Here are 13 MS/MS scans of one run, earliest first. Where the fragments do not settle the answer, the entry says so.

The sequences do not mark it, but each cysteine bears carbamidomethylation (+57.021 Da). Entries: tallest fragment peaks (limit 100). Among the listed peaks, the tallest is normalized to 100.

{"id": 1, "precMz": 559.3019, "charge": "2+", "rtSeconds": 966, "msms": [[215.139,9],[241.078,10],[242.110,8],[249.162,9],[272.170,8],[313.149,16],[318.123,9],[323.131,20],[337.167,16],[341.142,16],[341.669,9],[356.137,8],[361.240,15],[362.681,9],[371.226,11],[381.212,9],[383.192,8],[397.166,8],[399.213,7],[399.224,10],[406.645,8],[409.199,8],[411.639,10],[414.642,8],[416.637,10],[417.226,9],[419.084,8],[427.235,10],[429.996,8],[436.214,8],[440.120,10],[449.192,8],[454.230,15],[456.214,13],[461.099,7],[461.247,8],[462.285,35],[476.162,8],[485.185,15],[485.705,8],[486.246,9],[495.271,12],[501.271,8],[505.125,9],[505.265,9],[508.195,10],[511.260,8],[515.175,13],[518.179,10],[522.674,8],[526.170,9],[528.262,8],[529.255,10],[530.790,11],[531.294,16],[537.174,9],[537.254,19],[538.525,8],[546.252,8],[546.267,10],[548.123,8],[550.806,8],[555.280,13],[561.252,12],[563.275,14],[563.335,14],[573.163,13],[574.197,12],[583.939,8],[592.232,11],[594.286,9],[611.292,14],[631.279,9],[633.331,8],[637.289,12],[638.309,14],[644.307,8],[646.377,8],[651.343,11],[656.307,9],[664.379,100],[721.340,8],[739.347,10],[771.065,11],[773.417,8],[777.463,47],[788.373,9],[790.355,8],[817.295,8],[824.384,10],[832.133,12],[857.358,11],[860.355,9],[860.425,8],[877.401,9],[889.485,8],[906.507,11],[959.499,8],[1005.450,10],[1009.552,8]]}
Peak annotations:
664.379  y6
777.463  y7
462.285  y4
323.131  b4-18
537.254  b6-18
313.149  a4
341.142  b4
361.240  y3
454.230  b5
638.309  b7-18
563.335  y5
555.280  b6
495.271  y9(2+)
530.790  y10(2+)
906.507  y8
739.347  b8-18
656.307  b7
436.214  b5-18
646.377  y6-18
889.485  y8-17
Suggested sequence: GAT[Dehydrated]EITTTITK (prob. 0.85); or something unlisted (prob. 0.15)
Explained intensity: 35%
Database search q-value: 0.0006
Order not fixed by the main ion series: I9-K11

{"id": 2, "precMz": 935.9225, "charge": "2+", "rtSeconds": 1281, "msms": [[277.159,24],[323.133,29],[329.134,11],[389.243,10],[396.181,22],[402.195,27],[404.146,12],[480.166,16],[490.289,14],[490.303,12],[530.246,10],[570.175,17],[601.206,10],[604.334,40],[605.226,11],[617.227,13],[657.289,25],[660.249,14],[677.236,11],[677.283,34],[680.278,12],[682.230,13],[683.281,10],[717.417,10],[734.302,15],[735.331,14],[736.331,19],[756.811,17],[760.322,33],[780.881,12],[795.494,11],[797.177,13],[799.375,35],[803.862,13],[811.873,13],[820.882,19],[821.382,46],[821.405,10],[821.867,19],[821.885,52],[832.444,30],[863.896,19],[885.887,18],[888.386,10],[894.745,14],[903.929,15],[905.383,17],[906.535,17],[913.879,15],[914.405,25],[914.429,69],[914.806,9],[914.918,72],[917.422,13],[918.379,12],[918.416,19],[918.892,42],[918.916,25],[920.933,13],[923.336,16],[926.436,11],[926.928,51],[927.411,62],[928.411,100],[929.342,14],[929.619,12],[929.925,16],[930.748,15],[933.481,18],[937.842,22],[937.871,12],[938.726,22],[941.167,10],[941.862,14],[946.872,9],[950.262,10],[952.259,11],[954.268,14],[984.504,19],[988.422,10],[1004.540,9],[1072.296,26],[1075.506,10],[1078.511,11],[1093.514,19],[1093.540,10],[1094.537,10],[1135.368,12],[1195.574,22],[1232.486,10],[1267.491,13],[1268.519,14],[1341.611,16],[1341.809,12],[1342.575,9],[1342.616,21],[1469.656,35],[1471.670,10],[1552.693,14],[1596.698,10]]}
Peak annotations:
927.411  parent-17(2+)
926.928  parent-18(2+)
604.334  y5
1469.656  y12
677.283  b5
760.322  b6-18
832.444  y7
402.195  b3
1342.616  y11+i
820.882  y13(2+)
1093.514  y9
933.481  y8
1341.611  y11
903.929  parent-64(2+)
735.331  y12(2+)
490.289  y4
811.873  y13-18(2+)
389.243  y3
530.246  b4
717.417  y6
1075.506  y9-18
Suggested sequence: TEK[Carbamyl]QM[Oxidation]TCTDINTLTR (prob. 0.80); or [Carbamyl]-TEKQM[Oxidation]TCTDINTLTR (prob. 0.10)

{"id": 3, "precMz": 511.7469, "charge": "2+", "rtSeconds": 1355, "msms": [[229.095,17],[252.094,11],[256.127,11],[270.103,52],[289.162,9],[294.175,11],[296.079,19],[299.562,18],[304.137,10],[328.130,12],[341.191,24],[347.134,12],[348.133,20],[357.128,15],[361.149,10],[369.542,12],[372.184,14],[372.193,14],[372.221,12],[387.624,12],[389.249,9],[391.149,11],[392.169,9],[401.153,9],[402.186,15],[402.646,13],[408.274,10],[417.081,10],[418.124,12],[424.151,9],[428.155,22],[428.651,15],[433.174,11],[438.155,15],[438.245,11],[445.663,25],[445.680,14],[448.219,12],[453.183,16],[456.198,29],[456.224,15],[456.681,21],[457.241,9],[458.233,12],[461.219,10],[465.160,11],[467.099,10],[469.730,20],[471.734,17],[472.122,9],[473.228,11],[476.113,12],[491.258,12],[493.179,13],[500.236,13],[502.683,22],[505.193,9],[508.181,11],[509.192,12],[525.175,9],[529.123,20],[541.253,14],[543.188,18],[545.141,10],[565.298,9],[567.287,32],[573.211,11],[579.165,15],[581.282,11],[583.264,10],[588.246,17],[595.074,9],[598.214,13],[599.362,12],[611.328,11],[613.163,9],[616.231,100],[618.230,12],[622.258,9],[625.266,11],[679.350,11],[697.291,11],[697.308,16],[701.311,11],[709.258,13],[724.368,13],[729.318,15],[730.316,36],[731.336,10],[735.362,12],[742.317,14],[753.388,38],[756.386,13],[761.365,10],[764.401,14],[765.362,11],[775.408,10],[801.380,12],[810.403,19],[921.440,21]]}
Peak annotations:
616.231  b6
270.103  b3
753.388  y6
567.287  y4
456.198  b5
921.440  y8
810.403  y7
729.318  b7
598.214  b6-18
735.362  y6-18
294.175  y2
252.094  b3-18
461.219  y8(2+)
389.249  y3-18
Suggested sequence: TE[Dehydrated]GSVCLFK (prob. 0.55); or T[Dehydrated]EGSVCLFK (prob. 0.35)

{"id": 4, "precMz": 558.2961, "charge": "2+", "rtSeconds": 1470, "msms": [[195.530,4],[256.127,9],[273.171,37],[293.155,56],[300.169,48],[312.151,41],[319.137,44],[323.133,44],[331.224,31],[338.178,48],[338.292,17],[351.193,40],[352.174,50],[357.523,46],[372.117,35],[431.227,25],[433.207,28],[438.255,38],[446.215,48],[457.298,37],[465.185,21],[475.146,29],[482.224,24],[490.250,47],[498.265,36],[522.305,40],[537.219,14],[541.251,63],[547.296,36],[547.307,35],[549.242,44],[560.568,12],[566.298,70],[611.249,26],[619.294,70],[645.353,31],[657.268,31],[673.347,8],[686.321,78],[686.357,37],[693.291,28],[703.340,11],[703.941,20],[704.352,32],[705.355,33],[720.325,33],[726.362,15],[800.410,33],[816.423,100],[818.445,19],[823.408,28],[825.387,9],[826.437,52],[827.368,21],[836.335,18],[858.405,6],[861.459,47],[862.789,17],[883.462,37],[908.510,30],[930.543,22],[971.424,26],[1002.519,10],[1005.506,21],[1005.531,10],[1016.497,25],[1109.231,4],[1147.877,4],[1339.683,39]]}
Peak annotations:
816.423  y6
686.321  y5-17
566.298  y4
352.174  y5(2+)
338.178  y2
300.169  b2
703.340  y5
1002.519  y7
Suggested sequence: LWIHEVYR (prob. 0.95)
Explained intensity: 19%
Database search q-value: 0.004
Order not fixed by the main ion series: E5-V6, Y7-R8

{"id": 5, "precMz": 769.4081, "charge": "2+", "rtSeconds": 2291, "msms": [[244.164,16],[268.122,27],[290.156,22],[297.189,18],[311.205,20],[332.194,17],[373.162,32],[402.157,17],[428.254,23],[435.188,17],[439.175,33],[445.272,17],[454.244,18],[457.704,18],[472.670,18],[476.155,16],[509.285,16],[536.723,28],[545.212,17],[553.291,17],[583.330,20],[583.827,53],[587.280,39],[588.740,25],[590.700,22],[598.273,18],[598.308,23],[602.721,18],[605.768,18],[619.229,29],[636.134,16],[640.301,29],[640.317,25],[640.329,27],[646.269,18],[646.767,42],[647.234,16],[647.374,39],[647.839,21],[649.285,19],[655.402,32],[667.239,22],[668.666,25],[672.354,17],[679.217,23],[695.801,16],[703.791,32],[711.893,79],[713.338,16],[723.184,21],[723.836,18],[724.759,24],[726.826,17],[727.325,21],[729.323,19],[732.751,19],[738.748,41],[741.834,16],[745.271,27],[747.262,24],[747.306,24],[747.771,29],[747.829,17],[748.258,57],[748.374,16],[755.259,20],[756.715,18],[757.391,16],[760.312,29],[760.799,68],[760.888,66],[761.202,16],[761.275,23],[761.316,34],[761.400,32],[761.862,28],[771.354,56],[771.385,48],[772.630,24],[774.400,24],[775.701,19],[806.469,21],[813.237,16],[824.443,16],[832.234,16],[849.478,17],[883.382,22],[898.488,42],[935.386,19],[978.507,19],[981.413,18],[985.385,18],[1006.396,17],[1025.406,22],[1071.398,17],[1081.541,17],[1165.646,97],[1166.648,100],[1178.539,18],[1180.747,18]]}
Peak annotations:
1166.648  y12+i
1165.646  y12
711.893  y14(2+)
760.888  parent-17(2+)
898.488  y9
647.374  y13(2+)
373.162  b3
655.402  y6
640.329  b6
583.330  y12(2+)
445.272  y4
332.194  y3
824.443  y8-17
Suggested sequence: DEKPGIGGEPLLGQK (prob. 0.99)
Explained intensity: 22%
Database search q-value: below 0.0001
Order not fixed by the main ion series: P4-I6, G7-E9, P10-L11, G13-K15

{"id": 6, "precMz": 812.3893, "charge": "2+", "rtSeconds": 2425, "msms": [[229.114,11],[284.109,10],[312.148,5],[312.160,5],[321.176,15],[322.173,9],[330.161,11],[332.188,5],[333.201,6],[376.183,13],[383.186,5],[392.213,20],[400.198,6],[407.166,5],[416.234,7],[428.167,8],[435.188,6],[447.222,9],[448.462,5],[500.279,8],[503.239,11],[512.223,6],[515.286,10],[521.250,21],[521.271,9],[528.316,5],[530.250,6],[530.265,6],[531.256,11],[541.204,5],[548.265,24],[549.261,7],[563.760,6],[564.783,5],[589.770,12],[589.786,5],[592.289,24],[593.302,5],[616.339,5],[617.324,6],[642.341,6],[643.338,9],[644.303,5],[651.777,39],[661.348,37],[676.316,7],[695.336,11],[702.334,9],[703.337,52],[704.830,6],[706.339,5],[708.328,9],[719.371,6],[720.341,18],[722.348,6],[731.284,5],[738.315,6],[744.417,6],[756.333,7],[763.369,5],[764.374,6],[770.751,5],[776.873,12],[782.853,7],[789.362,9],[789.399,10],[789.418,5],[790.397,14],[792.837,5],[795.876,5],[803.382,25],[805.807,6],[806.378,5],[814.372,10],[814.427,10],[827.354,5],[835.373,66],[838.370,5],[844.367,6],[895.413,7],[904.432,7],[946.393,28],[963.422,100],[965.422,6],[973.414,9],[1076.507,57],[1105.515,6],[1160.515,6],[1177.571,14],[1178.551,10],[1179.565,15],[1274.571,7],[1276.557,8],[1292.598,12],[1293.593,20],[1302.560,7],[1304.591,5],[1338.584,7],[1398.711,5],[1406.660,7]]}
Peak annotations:
963.422  y9
835.373  y8
1076.507  y10
703.337  y13(2+)
661.348  b6
946.393  y9-17
803.382  parent-18(2+)
548.265  b5
592.289  y6
521.250  y5
392.213  y4
720.341  y7
321.176  y3
1177.571  y11
376.183  int. FLD
1292.598  y12
776.873  y14(2+)
503.239  y5-18
330.161  int. LDT
702.334  y7-18
447.222  b4
643.338  b6-18
904.432  b8
1274.571  y12-18
530.250  y10-17(2+)
530.265  b5-18
1160.515  y11-17
789.418  b7
332.188  b3
Suggested sequence: AFLDTLQN[Deamidated]QAEASSK (prob. 0.99)
Explained intensity: 54%
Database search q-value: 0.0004
Order not fixed by the main ion series: S13-K15

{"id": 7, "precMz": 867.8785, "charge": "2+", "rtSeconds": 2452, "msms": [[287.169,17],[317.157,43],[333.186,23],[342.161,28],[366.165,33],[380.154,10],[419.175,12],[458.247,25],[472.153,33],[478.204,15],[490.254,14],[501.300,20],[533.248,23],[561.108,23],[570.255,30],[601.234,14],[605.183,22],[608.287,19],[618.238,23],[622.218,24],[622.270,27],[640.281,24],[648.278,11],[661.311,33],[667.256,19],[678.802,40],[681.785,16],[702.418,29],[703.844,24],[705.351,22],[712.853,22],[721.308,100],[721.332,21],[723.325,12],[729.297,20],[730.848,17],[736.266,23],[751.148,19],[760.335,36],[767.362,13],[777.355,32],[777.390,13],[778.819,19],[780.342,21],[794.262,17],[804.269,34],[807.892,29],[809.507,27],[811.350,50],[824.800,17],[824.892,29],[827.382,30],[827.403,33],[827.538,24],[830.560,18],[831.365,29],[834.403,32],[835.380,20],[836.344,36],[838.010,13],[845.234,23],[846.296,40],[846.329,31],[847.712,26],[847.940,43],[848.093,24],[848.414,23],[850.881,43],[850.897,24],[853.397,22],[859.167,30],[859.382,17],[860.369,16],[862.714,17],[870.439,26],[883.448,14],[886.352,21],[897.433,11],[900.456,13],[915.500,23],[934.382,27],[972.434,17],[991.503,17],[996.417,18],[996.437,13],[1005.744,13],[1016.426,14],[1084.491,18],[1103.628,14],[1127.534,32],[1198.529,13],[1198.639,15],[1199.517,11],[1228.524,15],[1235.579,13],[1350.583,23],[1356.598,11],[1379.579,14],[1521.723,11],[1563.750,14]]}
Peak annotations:
678.802  y12(2+)
760.335  y13(2+)
834.403  y7
333.186  y3
736.266  b7-18
721.332  y6
996.417  b9-18
1198.529  y10
1356.598  y12
Suggested sequence: NTYGTGCFLLCN[Deamidated]TGR (prob. 0.65); or something unlisted (prob. 0.35)

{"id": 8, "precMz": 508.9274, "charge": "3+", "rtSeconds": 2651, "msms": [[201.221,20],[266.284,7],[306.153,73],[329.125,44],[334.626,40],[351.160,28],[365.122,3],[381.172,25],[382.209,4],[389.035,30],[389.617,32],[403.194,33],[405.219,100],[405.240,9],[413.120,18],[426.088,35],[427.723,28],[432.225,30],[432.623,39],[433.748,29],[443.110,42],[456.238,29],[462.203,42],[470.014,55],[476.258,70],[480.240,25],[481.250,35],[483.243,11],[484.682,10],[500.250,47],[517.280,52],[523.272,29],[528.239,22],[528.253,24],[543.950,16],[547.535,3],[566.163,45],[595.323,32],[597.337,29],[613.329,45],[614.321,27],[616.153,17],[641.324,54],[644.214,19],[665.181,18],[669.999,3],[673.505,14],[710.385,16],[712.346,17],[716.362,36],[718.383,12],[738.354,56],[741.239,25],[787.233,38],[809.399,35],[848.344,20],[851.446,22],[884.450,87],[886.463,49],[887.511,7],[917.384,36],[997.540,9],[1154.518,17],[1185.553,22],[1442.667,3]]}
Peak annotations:
884.450  y8
641.324  b6
613.329  a6
716.362  y6
809.399  b8
523.272  b10(2+)
381.172  b4
480.240  y4
528.239  b5
997.540  y9
Suggested sequence: PPADFIPAHVAFDK (prob. 0.70); or something unlisted (prob. 0.30)

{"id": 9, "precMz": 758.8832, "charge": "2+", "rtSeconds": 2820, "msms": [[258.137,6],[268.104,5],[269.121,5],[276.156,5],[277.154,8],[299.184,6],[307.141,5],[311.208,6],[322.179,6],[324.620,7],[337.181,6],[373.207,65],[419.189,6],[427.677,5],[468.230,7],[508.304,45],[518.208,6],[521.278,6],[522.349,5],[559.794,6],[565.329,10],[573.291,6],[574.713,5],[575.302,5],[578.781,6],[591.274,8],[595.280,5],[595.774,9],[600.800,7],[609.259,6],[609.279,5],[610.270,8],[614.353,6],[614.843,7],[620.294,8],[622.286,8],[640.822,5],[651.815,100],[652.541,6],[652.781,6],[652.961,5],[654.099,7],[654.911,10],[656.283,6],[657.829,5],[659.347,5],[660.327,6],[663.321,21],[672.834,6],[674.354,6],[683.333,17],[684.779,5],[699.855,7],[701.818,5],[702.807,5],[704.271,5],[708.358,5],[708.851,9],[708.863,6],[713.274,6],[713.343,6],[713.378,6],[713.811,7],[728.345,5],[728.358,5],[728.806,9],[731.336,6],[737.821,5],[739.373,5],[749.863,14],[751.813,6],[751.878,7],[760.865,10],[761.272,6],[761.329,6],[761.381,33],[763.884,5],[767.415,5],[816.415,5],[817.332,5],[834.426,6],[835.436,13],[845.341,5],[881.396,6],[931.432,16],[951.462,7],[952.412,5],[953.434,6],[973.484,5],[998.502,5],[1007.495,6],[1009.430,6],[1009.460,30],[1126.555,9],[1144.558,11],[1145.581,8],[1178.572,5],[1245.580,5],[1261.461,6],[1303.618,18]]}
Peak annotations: none made
Suggested sequence: no peptide assigned

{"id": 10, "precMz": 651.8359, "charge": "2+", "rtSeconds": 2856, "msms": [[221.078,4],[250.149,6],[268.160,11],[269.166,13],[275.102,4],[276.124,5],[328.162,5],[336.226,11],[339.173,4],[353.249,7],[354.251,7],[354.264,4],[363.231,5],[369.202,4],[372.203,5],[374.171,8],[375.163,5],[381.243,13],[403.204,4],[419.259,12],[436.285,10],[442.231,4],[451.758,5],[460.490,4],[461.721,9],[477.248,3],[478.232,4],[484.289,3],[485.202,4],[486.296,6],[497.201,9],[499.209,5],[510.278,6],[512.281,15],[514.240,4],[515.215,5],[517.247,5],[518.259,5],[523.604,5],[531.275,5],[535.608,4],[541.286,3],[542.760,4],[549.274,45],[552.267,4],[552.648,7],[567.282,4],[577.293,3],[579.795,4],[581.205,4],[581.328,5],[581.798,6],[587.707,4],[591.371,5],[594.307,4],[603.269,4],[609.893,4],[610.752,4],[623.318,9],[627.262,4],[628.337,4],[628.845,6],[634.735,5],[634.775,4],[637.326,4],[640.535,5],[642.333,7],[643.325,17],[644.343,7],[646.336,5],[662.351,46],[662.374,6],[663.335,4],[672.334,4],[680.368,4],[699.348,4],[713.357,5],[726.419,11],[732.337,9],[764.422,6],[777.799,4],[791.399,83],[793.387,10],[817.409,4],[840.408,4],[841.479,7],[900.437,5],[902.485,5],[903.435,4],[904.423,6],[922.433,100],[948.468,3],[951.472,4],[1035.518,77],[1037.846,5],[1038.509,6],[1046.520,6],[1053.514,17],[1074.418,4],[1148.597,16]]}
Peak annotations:
922.433  y7
791.399  y6
1035.518  y8
662.351  y5
549.274  y4
643.325  parent-17(2+)
1148.597  y9
512.281  b5
381.243  b4
268.160  b3
461.721  y7(2+)
623.318  b6-18
374.171  int. LME
644.343  y5-18
353.249  a4
904.423  y7-18
250.149  b3-18
363.231  b4-18
375.163  int. QT[Dehydrated]Y
518.259  y8(2+)
403.204  y3-18
484.289  a5
948.468  b9-17
Suggested sequence: GPILMELQT[Dehydrated]YR (prob. 0.85); or something unlisted (prob. 0.15)
Explained intensity: 55%
Order not fixed by the main ion series: G1-P2, Q8-R11

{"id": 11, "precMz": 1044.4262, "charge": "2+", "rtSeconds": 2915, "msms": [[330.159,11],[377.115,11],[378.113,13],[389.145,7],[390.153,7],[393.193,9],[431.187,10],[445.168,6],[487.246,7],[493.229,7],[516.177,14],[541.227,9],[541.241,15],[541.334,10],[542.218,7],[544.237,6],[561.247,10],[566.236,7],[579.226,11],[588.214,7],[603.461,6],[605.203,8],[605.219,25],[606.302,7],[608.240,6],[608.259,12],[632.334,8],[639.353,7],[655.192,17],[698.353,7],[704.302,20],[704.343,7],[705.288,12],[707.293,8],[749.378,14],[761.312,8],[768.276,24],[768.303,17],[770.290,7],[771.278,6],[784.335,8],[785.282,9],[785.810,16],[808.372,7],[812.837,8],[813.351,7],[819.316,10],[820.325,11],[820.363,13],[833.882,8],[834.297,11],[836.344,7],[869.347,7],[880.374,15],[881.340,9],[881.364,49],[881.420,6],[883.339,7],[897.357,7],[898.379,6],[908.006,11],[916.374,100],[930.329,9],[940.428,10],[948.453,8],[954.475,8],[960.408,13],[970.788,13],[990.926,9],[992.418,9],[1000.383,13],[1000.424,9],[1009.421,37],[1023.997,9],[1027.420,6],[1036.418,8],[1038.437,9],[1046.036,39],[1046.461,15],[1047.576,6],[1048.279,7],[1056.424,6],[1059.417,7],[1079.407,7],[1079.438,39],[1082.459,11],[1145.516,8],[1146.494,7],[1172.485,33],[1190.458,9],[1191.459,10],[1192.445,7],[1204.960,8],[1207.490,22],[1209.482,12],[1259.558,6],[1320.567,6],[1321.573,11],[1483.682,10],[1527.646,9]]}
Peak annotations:
916.374  y7
881.364  b7
1079.438  y8
1009.421  b8
1172.485  b9
605.219  b5
768.276  b6
1207.490  y9
704.302  y5
541.241  y4
820.325  y6+i
819.316  y6
1191.459  y9-17+i
1190.458  y9-17
389.145  b3
493.229  int. TDYI
1320.567  y10
898.379  y7-18
Suggested sequence: ICDTDYIQYPN[Deamidated]YCSFK (prob. 0.98)
Explained intensity: 36%
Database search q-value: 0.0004
Order not fixed by the main ion series: I1-D3, T4-D5, C13-K16

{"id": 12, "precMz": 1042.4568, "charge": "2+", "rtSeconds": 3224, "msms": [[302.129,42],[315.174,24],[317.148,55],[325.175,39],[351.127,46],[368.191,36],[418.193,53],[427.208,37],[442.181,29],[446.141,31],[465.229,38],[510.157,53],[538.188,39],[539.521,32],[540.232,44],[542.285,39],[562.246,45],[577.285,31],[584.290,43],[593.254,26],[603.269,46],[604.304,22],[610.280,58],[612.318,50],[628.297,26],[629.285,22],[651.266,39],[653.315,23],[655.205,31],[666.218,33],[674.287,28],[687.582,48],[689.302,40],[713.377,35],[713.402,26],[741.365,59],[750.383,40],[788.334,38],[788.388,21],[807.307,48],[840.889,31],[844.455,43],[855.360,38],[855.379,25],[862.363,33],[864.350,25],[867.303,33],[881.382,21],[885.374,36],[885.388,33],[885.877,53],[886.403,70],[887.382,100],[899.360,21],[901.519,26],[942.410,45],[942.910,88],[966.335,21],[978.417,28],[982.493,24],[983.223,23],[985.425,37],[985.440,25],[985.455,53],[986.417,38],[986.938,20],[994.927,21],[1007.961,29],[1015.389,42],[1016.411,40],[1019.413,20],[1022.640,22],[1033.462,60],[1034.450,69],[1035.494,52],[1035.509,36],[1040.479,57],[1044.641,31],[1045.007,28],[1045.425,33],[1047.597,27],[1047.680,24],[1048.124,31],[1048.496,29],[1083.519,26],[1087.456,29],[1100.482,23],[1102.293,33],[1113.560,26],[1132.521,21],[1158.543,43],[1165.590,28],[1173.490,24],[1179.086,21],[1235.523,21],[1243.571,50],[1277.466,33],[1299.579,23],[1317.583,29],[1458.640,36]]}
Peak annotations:
942.910  y16(2+)+i
1033.462  parent-18(2+)
741.365  b7
610.280  b6-18
942.410  y16(2+)
986.417  y8
713.377  a7
885.388  y15(2+)
628.297  b6
855.379  y7
985.440  b9
1299.579  b12-17
Suggested sequence: LSNPSELDELMSEEAYEK (prob. 0.70); or something unlisted (prob. 0.30)

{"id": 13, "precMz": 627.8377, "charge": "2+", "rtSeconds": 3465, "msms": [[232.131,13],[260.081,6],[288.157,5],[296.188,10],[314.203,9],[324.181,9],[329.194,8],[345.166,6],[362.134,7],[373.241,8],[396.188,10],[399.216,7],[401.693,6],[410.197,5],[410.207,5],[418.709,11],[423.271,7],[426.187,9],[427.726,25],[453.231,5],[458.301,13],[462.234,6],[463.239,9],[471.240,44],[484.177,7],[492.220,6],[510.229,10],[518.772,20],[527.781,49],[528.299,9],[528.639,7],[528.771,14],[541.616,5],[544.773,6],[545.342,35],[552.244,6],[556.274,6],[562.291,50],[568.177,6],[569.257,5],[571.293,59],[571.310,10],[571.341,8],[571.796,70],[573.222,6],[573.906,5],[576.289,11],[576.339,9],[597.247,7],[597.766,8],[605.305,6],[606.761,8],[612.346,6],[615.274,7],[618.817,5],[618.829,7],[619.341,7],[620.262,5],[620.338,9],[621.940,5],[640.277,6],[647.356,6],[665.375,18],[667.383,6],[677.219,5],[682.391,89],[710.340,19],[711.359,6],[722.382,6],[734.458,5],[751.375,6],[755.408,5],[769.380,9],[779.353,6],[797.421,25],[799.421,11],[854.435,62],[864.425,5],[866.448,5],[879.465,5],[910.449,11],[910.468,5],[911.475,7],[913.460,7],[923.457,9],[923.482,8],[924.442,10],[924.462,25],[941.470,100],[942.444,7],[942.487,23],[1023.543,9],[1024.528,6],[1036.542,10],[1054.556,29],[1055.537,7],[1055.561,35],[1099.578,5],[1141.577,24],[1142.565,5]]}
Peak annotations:
941.470  y9
682.391  y6
854.435  y8
562.291  y11-18(2+)
527.781  y10(2+)
471.240  y9(2+)
1055.561  y10+i
545.342  y5
1054.556  y10
924.462  y9-17
427.726  y8(2+)
797.421  y7
1141.577  y11
518.772  y10-18(2+)
710.340  b7
665.375  y6-17
458.301  y4
571.310  y11(2+)
1036.542  y10-18
314.203  b3
1023.543  b10
923.482  y9-18
618.829  parent-18(2+)
619.341  parent-17(2+)
399.216  y7(2+)
779.353  b8-18
462.234  y9-18(2+)
910.468  b9
Suggested sequence: ISLSGDHSIIGR (prob. 0.99)
Explained intensity: 53%
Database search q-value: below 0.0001
Order not fixed by the main ion series: G11-R12

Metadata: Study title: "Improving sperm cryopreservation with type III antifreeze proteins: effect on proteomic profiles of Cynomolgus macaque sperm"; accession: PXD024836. Recorded for this sample: organism: Macaca fascicularis; material: sperm. Digest: trypsin. MS/MS acquired on timsTOF Pro.